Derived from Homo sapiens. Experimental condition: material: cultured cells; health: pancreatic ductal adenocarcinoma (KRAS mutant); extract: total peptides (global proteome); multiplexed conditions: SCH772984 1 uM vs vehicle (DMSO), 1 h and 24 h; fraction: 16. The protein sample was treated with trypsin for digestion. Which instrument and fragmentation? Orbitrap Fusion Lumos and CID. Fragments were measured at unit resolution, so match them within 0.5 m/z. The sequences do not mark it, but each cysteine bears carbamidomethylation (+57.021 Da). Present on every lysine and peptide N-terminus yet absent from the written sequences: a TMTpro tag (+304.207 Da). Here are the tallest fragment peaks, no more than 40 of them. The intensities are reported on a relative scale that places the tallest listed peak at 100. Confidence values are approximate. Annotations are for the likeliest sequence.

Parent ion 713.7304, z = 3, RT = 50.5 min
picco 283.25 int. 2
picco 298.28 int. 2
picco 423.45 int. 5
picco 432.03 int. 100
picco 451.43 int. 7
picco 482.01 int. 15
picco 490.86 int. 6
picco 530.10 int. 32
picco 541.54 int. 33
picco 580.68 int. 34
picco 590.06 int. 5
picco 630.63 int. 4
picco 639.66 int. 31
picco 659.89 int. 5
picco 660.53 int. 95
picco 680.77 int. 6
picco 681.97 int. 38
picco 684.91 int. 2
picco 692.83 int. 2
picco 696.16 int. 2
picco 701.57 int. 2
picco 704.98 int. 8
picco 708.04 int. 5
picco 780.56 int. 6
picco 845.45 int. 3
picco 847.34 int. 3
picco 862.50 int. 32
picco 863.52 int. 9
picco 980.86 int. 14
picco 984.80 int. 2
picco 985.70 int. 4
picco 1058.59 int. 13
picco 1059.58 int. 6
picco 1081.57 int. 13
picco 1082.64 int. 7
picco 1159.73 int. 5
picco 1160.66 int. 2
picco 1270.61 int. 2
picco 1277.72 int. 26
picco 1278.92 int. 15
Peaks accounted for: 451.43 (y1); 862.50 (y5); 432.03 (y5++); 1058.59 (y7); 530.10 (y7++); 1159.73 (y8); 580.68 (y8++); 680.77 (y10++); 490.86 (b7++); 1081.57 (b8); 541.54 (b8++); 590.06 (b9++); 1277.72 (b10); 639.66 (b10++); 482.01 (b7-H2O++); 863.52 (y5 M+1); 1059.58 (y7 M+1); 1082.64 (b8 M+1)
Assignment: ADTTSTVTPVPGQEK - confident
Elemental formula: C80[13C]14H157N19[15N]4O32 | Calculated mass: 2138.1716 Da | Error: -1.0 ppm | Share of listed intensity explained: 63% | Bond coverage: 6 of 14 | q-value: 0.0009 | Neutral mass: 2138.169 Da